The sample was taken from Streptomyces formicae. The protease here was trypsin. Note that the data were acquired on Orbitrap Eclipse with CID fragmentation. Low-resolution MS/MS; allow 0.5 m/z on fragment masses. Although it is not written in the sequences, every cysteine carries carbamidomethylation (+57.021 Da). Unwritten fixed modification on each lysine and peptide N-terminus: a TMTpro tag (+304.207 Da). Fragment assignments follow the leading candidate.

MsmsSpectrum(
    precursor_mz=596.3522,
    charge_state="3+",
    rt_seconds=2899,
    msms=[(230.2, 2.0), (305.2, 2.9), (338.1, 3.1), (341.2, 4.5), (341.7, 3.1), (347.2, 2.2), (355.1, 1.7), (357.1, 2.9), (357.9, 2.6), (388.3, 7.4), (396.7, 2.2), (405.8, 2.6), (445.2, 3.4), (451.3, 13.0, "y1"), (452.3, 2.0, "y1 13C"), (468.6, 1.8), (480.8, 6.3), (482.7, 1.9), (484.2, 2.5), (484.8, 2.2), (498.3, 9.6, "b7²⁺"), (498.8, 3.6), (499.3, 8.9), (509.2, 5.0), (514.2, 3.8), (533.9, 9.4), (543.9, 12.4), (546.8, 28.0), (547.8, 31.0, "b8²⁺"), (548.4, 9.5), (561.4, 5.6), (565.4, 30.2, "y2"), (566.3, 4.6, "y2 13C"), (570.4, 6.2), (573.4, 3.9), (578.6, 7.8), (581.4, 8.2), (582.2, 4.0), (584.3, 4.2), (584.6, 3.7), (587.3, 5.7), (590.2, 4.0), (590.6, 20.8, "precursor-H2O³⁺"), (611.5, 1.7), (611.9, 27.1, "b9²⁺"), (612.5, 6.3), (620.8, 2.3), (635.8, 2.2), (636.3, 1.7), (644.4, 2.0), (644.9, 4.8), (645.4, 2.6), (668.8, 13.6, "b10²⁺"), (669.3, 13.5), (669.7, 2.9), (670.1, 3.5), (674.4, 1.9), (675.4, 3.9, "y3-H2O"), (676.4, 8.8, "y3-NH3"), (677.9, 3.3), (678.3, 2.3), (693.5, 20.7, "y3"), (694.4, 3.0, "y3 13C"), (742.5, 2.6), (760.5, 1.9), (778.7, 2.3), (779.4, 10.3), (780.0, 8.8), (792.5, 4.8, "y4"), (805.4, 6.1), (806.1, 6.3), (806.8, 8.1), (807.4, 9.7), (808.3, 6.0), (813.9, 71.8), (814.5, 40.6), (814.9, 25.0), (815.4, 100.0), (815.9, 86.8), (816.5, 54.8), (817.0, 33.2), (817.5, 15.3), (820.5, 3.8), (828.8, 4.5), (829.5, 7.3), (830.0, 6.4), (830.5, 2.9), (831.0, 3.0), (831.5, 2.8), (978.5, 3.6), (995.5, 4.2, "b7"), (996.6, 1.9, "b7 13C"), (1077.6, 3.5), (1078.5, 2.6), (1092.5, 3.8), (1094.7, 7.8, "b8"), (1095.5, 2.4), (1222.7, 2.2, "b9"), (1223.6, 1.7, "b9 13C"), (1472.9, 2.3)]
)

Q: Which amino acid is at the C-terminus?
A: Lysine, symbol K.

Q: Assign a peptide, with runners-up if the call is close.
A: GRGYVSAVQNK
Confidence in the match: almost certain
Also possible: none found

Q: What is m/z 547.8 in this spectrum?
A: m/z 547.8 = b8²⁺; the first 8 residues (GRGYVSAV), charge 2+.

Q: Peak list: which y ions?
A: y1, y2, y3 and y4.

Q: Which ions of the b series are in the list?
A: b7, b8, b9 and b10.